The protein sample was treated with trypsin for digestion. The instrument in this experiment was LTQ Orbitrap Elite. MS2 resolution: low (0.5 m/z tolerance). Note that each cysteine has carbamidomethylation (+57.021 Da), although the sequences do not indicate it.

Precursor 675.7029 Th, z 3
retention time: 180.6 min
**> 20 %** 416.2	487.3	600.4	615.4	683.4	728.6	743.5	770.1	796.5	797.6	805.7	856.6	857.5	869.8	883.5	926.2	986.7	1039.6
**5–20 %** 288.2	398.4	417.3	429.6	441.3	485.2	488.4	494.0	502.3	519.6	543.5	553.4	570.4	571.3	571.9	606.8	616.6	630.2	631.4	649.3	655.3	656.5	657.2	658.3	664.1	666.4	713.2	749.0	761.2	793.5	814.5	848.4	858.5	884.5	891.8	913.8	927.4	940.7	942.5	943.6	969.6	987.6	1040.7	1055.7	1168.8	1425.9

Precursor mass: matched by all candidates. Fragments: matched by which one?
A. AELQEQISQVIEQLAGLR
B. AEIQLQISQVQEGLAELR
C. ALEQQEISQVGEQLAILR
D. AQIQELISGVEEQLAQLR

The answer is D, AQIQELISGVEEQLAQLR. Matched b and y ions per candidate: 6 for A, 10 for B, 6 for C and 23 for D.

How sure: 0.99
Peak labels:
b7: 796.5
y4: 487.3
b14++: 770.1
y3: 416.2
b17++: 926.2
b15++: 805.7
y11++: 615.4
y6 or y13++: 728.6
y5: 600.4
y7: 857.5
b10: 1039.6
b6: 683.4
b8: 883.5
b7 iso1: 797.6
b16++: 869.8
y8: 986.7
y2: 288.2
y3 iso1: 417.3
b5: 570.4
b11: 1168.8
b9: 940.7
b10 iso1: 1040.7
b8 iso1: 884.5
y8++: 494.0
y7 iso1: 858.5
y16++: 913.8
y3-H2O: 398.4
b14-H2O++: 761.2
y10++: 571.9
y8 iso1: 987.6
y4 iso1: 488.4
b13: 1425.9
y7++: 429.6
b5-NH3: 553.4
b6-NH3: 666.4
a6: 655.3
b4: 441.3
y9++: 543.5
b12++: 649.3